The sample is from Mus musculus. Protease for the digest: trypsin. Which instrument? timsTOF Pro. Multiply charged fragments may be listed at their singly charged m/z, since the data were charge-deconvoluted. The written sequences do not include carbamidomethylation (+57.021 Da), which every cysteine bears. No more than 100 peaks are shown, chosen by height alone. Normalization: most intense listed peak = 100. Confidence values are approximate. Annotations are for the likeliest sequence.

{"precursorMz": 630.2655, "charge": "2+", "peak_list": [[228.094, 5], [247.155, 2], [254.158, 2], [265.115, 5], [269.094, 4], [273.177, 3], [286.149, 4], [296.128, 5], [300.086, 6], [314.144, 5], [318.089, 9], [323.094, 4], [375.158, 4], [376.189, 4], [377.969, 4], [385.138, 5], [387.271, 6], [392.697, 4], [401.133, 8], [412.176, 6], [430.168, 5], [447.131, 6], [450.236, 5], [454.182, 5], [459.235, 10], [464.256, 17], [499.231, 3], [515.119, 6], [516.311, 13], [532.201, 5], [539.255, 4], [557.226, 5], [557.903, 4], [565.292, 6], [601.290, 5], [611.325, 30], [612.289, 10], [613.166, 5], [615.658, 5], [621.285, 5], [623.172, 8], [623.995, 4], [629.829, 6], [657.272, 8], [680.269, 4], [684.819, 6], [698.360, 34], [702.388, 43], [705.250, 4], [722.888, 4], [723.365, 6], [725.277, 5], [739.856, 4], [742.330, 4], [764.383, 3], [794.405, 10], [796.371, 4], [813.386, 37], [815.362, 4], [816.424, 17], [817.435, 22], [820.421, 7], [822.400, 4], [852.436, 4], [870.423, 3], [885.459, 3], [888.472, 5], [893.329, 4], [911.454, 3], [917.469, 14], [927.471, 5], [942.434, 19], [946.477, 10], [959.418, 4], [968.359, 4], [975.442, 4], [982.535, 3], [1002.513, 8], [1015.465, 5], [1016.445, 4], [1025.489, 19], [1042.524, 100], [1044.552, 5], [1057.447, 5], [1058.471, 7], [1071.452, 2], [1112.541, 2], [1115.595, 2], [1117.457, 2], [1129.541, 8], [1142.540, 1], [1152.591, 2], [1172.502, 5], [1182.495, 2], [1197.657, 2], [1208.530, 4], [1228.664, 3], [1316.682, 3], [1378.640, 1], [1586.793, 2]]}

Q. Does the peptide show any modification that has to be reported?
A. Modified: yes (deamidation on N2).

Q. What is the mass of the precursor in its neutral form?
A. Computed: 1258.516 Da. Method: (m/z − 1.00728) × 2.

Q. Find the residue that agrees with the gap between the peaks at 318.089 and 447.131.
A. A residue mass of 129.043, that of glutamate (E), matches the observed gap of 129.042.

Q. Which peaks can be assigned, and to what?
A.
m/z 300.086: b3-H2O
m/z 318.089: b3
m/z 376.189: y3-NH3
m/z 447.131: b4
m/z 464.256: y4
m/z 611.325: y5
m/z 698.360: y6
m/z 796.371: y7-NH3
m/z 813.386: y7
m/z 942.434: y8
m/z 1057.447: y9
m/z 1172.502: y10

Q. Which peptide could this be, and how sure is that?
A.
#1 SN[Deamidated]DEDSFAFAR (90%)

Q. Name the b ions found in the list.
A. b3 and b4.

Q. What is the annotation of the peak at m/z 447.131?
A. m/z 447.131 represents b4, namely the first 4 residues (SNDE), charge 1+.